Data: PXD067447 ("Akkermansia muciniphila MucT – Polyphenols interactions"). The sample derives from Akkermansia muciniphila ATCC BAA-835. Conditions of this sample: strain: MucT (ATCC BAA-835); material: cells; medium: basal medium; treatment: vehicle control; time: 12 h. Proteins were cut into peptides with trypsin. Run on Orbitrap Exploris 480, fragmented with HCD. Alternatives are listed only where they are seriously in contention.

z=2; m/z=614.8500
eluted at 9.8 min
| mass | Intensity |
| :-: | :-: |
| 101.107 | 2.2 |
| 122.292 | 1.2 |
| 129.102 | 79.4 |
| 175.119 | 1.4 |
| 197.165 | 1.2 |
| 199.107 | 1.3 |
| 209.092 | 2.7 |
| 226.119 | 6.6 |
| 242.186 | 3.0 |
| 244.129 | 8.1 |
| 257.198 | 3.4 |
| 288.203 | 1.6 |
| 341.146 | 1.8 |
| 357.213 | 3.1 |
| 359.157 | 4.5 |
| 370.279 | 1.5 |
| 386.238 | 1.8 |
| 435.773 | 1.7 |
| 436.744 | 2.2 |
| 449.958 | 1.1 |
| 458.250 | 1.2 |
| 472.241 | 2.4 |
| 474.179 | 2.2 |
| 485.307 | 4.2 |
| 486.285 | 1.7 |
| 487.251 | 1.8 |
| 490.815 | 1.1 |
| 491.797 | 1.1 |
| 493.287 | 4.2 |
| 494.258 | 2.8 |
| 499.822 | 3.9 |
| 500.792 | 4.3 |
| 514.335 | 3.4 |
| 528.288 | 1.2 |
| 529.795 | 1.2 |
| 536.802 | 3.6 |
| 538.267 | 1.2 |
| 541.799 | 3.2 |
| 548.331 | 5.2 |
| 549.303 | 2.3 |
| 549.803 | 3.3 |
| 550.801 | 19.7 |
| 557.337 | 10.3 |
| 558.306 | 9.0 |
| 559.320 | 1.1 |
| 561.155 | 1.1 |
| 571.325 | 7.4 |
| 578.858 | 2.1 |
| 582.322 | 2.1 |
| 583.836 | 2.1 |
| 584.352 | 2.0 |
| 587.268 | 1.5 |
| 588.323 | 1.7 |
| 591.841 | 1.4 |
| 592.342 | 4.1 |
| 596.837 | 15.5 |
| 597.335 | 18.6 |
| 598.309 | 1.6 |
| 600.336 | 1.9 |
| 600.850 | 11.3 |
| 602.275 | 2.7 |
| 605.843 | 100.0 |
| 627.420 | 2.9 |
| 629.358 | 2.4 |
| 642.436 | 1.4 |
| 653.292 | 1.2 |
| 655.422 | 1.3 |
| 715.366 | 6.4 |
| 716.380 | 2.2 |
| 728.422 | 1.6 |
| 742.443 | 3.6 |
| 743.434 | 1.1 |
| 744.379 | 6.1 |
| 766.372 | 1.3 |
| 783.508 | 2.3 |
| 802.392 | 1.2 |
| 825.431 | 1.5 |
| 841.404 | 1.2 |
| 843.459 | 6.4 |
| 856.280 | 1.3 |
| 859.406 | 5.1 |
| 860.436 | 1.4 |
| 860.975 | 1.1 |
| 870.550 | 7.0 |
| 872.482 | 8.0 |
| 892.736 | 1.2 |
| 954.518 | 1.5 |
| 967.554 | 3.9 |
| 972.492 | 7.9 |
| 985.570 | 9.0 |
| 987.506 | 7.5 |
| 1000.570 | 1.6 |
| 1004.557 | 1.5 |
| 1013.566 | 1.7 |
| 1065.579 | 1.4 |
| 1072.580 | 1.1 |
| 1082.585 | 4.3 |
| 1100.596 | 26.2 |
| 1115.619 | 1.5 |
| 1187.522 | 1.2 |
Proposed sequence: KIKSRGSGHMK
P(correct): 90%
PTMs: none
Mass error: -1.3 ppm
Cleavages seen: 5 of 10
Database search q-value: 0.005
Source protein: Uncharacterized protein (Amuc_0150, B2ULV0)
Location: 332-342
Observed mass: 1227.685 Da
Residues whose order the peaks leave open: S4-S7, G8-M10
Annotation: 472.241 -> y4, 859.406 -> y8, 987.506 -> y9 +K, 494.258 -> y9²⁺, 1100.596 -> y10 +I, 550.801 -> y10²⁺, 242.186 -> b2 +KI, 370.279 -> b3 +K, 1082.585 -> b10, 541.799 -> b10²⁺, 129.102 -> y1-H2O, 841.404 -> y8-H2O, 1065.579 -> b10-NH3, 101.107 -> a1, 605.843 -> precursor-H2O²⁺